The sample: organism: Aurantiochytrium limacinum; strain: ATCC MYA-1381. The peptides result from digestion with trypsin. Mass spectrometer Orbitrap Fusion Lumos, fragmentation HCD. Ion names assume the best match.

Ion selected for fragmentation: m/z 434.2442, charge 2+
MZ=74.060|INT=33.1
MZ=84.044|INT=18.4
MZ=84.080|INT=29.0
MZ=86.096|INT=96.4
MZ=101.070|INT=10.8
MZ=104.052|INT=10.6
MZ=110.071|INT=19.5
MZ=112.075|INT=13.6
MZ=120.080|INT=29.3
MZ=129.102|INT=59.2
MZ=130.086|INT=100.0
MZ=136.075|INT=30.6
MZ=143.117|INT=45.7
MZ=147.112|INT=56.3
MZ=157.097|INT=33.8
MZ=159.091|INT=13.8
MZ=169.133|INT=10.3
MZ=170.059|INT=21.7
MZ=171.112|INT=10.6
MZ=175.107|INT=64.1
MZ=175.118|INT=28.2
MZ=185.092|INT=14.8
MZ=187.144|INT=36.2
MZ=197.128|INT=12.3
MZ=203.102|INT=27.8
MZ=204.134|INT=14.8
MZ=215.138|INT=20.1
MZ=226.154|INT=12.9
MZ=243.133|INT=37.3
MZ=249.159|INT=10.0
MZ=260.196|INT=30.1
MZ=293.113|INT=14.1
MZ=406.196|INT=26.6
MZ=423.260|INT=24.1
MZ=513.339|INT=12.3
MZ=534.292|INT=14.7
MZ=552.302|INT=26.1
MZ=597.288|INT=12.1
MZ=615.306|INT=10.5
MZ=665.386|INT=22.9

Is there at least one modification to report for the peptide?
The answer is no.

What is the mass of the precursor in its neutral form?
Take the m/z, subtract 1.00728, multiply what remains by 2, and you get 866.474 Da.

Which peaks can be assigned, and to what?
m/z 147.112: y1 +K
m/z 260.196: y2 +L
m/z 423.260: y3 +Y
m/z 552.302: y4 +E
m/z 665.386: y5 +I
m/z 203.102: b2 +TT
m/z 129.102: y1-18
m/z 130.086: y1-17
m/z 534.292: y4-18
m/z 185.092: b2-18
m/z 74.060: a1
m/z 175.107: a2
m/z 187.144: int. TI-28
m/z 197.128: int. TI-18
m/z 215.138: int. TI
m/z 243.133: int. IE
m/z 293.113: int. EY
m/z 406.196: int. IEY
m/z 84.044: immonium E-18
m/z 84.080: immonium K-17
m/z 86.096: immonium L/I
m/z 136.075: immonium Y

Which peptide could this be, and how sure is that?
1) TTIEYLK [secure, 99%]

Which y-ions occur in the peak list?
y1, y2, y3, y4 and y5.